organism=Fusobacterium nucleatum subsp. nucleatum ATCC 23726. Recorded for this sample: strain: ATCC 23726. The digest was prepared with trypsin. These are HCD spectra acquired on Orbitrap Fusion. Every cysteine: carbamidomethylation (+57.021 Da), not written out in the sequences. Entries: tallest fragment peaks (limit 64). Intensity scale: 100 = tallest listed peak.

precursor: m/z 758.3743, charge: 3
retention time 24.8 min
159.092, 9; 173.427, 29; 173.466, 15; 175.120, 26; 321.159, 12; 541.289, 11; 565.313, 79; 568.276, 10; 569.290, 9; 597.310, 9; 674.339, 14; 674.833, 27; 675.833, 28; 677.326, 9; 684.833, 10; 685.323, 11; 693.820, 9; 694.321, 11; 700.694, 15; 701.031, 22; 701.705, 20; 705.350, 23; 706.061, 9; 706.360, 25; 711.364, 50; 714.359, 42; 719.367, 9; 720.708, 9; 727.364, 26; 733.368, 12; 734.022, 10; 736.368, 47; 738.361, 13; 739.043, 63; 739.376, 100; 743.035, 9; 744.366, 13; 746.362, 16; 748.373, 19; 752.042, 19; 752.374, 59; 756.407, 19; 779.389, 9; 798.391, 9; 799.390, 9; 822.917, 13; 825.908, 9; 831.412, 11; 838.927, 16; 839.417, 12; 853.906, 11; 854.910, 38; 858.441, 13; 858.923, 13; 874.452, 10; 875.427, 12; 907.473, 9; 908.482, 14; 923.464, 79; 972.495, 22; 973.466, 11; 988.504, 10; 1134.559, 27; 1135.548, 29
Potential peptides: unassigned
Measured neutral mass: 2272.101 Da